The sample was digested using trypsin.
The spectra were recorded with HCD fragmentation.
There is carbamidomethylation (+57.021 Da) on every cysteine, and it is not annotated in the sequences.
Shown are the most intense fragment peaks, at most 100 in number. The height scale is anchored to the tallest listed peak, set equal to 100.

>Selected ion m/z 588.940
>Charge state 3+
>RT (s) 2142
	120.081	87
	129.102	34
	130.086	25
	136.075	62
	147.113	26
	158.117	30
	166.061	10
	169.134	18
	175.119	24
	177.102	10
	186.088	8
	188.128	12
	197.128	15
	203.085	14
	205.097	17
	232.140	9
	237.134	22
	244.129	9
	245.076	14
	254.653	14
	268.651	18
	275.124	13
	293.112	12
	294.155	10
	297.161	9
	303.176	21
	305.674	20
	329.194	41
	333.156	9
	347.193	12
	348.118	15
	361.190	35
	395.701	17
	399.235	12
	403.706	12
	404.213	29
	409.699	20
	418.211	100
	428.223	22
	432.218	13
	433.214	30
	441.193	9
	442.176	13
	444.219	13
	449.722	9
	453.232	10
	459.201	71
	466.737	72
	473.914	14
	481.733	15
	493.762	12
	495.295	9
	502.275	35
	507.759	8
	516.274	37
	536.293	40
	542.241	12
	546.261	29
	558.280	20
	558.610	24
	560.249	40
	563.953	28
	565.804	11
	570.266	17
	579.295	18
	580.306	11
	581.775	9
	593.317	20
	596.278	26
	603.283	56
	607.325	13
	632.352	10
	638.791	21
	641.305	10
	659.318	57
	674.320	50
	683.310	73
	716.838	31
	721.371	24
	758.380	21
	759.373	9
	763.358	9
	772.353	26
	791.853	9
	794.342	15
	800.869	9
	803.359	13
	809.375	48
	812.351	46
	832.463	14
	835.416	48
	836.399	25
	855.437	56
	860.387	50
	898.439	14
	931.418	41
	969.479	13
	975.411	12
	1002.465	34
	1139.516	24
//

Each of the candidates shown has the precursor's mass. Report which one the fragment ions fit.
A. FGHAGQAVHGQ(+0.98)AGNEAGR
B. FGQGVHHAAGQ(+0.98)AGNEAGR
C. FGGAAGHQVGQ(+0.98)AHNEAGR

B = FGQGVHHAAGQ(+0.98)AGNEAGR. b and y ions matched in the spectrum: 13 for A, 21 for B and 10 for C.

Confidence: 99%
Annotation: imm F (120.08) | y1 (175.12) | a2 (177.10) | b2 (205.10) | y2 (232.14) | int GVH (294.16) | y3 (303.18) | b3 (333.16) | y4 (432.22) | b9-H2O(2+) (444.22) | b10(2+) (481.73) | y5 (546.26) | y12(2+) (570.27) | b12(2+) (581.78) | y6 (603.28) | y13(2+) (638.79) | y7 (674.32) | y15(2+) (716.84) | b7 (763.36) | y16-NH3(2+) (772.35) | y17-NH3(2+) (800.87) | y8 (803.36) | y17(2+) (809.38) | y9 (860.39) | y10 (931.42) | y11 (1002.47) | y12 (1139.52)